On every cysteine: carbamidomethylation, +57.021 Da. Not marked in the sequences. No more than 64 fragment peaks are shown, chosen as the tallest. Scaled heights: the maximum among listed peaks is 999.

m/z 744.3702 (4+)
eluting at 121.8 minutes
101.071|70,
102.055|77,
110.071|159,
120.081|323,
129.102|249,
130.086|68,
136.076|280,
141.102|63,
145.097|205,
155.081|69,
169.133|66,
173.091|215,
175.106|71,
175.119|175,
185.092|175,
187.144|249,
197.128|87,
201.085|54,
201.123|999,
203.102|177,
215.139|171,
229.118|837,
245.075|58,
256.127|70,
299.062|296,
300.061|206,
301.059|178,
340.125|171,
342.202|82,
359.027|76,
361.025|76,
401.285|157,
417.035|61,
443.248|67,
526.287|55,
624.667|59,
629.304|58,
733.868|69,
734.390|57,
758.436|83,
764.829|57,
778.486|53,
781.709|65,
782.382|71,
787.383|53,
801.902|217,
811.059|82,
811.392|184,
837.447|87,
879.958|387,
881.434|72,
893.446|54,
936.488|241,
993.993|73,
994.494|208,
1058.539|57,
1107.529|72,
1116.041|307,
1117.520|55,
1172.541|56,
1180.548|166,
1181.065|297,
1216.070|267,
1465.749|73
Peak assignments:
175.119 → y1
401.285 → y3
758.436 → y6
1465.749 → y12
801.902 → y13^2
879.958 → y15^2
936.488 → y16^2
624.667 → y16^3
993.993 → y17^2
1058.539 → y18^2
1116.041 → y19^2
1180.548 → y20^2
787.383 → y20^3
1216.070 → y21^2
811.059 → y21^3
229.118 → b2
342.202 → b3
443.248 → b4
1107.529 → y19-NH3^2
526.287 → b5-H2O
201.123 → a2
145.097 → internal TA-CO
155.081 → internal TA-H2O
173.091 → internal TA
175.106 → internal TT-CO
185.092 → internal TT-H2O
187.144 → internal IT-CO
197.128 → internal IT-H2O
201.085 → internal AE
203.102 → internal TT
215.139 → internal IT
245.075 → internal ED
102.055 → immonium E
110.071 → immonium H
120.081 → immonium F
811.392 → y21^3 M+1
Top candidate: DIITTAEDEDLGVHFEESSKLEDLLR, probability 0.99
Theoretical neutral mass: 2973.4455 Da
Error: +2.1 ppm
Matched intensity: 68%
Cleavages seen: 15 of 25
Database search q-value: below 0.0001
Protein: X-ray repair cross-complementing protein 6 (Xrcc6, P23475)
Stretches of unproven order: D1-I2, G12-V13, F15-K20, L21-D23

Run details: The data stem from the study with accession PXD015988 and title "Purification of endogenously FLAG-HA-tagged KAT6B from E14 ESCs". Organism(s): Mus musculus. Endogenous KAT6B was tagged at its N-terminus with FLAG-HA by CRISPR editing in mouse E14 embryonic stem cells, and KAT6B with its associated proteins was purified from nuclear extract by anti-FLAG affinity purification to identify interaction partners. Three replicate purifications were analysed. Conditions of this sample: strain: E14 embryonic stem cells; material: nuclear extract; genotype: endogenous N-terminal FLAG-HA-tagged Kat6b; treatment: FLAG affinity purification, bait KAT6B; extract: anti-FLAG pull-down eluate, in-gel trypsin digest. Proteolytic enzyme: trypsin. The instrument was Orbitrap Fusion Lumos, and the fragmentation method was HCD.